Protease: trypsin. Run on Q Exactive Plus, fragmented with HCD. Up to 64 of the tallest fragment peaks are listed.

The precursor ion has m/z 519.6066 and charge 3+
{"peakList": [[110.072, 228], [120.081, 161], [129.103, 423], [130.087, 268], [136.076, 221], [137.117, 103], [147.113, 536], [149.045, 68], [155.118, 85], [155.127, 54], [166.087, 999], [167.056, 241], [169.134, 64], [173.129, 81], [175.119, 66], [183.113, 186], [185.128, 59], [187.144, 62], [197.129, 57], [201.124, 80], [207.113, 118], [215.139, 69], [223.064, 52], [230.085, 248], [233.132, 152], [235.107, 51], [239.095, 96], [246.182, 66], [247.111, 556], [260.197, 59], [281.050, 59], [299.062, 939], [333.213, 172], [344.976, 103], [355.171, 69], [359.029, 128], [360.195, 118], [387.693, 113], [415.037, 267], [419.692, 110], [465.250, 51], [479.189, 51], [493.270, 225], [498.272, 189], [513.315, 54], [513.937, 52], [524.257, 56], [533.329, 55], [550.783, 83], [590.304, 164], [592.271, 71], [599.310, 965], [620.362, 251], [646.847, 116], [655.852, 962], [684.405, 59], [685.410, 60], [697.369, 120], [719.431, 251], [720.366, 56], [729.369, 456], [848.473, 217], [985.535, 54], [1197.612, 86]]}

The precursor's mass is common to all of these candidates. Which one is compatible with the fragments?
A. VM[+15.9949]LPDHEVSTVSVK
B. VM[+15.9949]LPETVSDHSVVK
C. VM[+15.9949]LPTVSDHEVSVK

Choice A (VM[+15.9949]LPDHEVSTVSVK).

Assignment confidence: 99%
Peak identities: 110.072 [imm. H]; 129.103 [y(1)-H2O]; 130.087 [y(1)-NH3]; 147.113 [y(1)]; 173.129 [internal TV-CO]; 183.113 [b(2)-CH4SO]; 201.124 [internal TV]; 246.182 [y(2)]; 247.111 [b(2)]; 333.213 [y(3)]; 355.171 [b(6)^2]; 360.195 [b(3)]; 419.692 [b(7)^2]; 479.189 [internal PDHE]; 493.270 [y(9)^2]; 498.272 [parent-CH4SO^3]; 533.329 [y(5)]; 550.783 [y(10)^2]; 590.304 [y(11)-H2O^2]; 599.310 [y(11)^2]; 620.362 [y(6)]; 646.847 [y(12)-H2O^2]; 655.852 [y(12)^2]; 697.369 [y(13)-CH4SO^2]; 719.431 [y(7)]; 720.366 [y(13)-H2O^2]; 729.369 [y(13)^2]; 848.473 [y(8)]; 985.535 [y(9)]; 1197.612 [y(11)]